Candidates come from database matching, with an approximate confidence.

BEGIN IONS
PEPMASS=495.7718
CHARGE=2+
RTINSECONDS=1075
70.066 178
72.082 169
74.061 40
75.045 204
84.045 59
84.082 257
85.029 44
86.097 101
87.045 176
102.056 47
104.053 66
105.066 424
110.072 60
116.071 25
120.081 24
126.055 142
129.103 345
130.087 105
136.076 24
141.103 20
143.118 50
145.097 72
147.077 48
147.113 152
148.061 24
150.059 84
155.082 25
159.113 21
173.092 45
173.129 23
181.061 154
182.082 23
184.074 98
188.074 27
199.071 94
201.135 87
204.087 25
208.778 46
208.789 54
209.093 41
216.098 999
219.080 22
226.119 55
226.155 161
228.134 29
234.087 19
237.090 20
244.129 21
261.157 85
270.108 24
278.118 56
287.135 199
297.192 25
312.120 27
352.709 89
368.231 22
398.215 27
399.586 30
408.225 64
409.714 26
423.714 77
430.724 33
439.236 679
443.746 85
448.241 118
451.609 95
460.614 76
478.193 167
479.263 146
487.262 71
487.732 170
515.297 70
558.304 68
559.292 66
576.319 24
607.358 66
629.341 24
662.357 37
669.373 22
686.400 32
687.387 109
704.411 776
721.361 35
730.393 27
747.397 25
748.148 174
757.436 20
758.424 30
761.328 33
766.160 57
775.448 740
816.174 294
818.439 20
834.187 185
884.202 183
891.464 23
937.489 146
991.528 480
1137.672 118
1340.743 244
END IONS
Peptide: SQAPKAFNK
P(correct): 99%
Mods: none
Monoisotopic mass: 989.5294 Da
Share of listed intensity explained: 42%
Bond coverage: 7 of 8
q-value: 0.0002
Organism: Homo sapiens
Identified fragments: 216.10 -> b2, 704.41 -> y6, 775.45 -> y7, 129.10 -> y1-H2O, 84.08 -> imm K-NH3, 287.14 -> b3, 70.07 -> imm P, 147.11 -> y1, 479.26 -> y4, 687.39 -> y6-NH3, 130.09 -> y1-NH3, 199.07 -> b2-NH3, 352.71 -> y6++, 443.75 -> y8-NH3++, 261.16 -> y2, 487.26 -> prec-NH3++, 558.30 -> internal PKAFN, 607.36 -> y5, 408.23 -> y3, 84.05 -> imm Q-NH3, 758.42 -> y7-NH3, 730.39 -> b7, 297.19 -> internal APK, 270.11 -> b3-NH3, 120.08 -> imm F, 368.23 -> internal APKA, 244.13 -> y2-NH3

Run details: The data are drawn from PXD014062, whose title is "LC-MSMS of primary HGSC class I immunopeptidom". Sample origin: Homo sapiens. The sample: material: ovarian tumor tissue; clinical group: high-grade serous ovarian carcinoma; extract: MHC class I immunoprecipitated peptides (W6/32). Data were acquired on peptides that had not been treated with a protease. Acquired on Q Exactive HF.